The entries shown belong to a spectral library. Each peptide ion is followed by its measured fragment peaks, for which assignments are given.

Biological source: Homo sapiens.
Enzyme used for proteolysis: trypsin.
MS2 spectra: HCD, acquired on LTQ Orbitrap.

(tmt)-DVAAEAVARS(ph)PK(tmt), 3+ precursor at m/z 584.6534
(551.994,100) [precursor-H3PO4+++] (558.331,94) (557.997,83) (473.328,39) [y2] (591.326,33) [b10-H3PO4++] (750.428,19) (889.436,14) (749.425,14)
(748.924,14) (715.381,13) [b5] (786.418,13) [b6] (230.170,12) [intact tag] (551.660,11) (513.751,10) (613.298,10) (376.275,10) [y1]
(556.816,9) [b9++] (759.434,9) (557.663,9) (202.082,9) (586.337,8) [b4] (758.430,8) (760.386,8) (757.929,8)
(345.197,7) [b1] (662.833,7) (546.325,7) (1026.494,6) (578.649,6) [precursor-H2O+++] (290.146,6) (542.662,5) (742.190,5)
(542.354,5) [y3-H3PO4] (885.485,5) [b7] (1225.587,5) (505.317,5) (175.119,5) (637.224,5) (828.539,5) (110.071,4)
(470.300,4) [y7-H3PO4++] (479.305,4) (631.351,4) (515.302,4) [b3] (1097.528,4) (444.265,4) [b2] (799.414,4) (640.312,4) [b10++]
(545.990,4) (766.267,4) (655.393,4) [y11-H3PO4++] (618.402,3) (173.507,3) (174.087,3) (200.139,3) (741.418,3)
(797.913,3) (518.268,3) (713.405,3) (316.125,3) (956.523,3) [b8] (752.462,3) (873.287,3) (565.823,3)
Assignment confidence: 99%